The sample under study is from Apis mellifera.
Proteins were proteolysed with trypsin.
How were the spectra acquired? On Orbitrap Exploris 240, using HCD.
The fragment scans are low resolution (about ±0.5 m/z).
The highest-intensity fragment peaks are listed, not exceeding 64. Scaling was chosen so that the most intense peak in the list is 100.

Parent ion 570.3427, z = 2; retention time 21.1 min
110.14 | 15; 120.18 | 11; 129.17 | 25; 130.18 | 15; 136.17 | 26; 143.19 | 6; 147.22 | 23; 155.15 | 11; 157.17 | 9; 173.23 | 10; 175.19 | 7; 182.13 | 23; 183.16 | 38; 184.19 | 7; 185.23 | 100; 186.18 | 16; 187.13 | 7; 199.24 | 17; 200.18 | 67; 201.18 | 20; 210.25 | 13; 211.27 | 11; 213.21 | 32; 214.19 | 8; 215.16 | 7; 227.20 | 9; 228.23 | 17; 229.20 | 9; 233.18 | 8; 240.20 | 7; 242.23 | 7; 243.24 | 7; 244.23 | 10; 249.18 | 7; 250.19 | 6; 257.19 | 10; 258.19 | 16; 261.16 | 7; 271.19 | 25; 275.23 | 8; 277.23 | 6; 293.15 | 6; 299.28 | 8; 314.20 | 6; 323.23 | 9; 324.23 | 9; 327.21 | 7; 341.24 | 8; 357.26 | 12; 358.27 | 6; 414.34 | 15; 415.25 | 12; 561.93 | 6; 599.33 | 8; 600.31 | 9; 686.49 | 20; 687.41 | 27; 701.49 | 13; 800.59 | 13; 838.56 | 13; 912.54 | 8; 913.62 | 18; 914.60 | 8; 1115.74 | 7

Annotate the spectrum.
ion	m/z
a(2)	200.18
y(1)-H2O	129.17
y(1)	147.22
y(7)	686.49
b(2)	228.23
y(4)	414.34
b(2)-H2O	210.25
y(3)	357.26
b(3)-NH3	324.23
b(3)-H2O	323.23
b(3)	341.24
y(9)	912.54
y(6)	599.33
y(2)-NH3	243.24
y(2)-H2O	242.23

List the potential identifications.
QVLISGQGPIK, probability 0.99

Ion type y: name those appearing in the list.
y1, y3, y4, y6, y7 and y9.